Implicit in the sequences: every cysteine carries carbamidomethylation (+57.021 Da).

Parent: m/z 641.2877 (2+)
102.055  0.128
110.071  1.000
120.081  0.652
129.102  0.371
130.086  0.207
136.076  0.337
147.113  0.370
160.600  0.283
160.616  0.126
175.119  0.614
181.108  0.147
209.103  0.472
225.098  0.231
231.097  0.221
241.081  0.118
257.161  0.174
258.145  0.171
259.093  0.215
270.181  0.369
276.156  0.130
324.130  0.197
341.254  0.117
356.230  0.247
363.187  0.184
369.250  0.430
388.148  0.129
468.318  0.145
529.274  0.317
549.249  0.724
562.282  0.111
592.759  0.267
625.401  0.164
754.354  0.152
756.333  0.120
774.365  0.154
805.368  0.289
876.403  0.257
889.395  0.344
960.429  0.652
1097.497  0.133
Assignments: y1 at 147.113; y2 at 276.156; y5 at 562.282; y7 at 805.368; y8 at 876.403; b2 at 259.093; y1-18 at 129.102; y1-17 at 130.086; y2-18 at 258.145; b2-18 at 241.081; b3-18 at 388.148; a1 at 102.055; a2 at 231.097; Imm-F at 120.081
Candidate peptides:
#1 EEFADQTANEK, probability 98%
Calculated mass: 1280.5521 Da
Precursor mass error: +6.8 ppm
Share of listed intensity explained: 29%
Bonds covered: 6 of 10
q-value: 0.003
Neutral mass: 1280.561 Da
Order not shown by the fragments: D5-Q6, T7-N9
Looks chimeric with: PSHADFTYSEK/2 at m/z 641.29, with y3 at 363.187; b7 at 756.333; y6 at 774.365; y7 at 889.395; y8 at 960.429; y9 at 1097.497

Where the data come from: Proteolytic enzyme: trypsin. Fragmentation by HCD.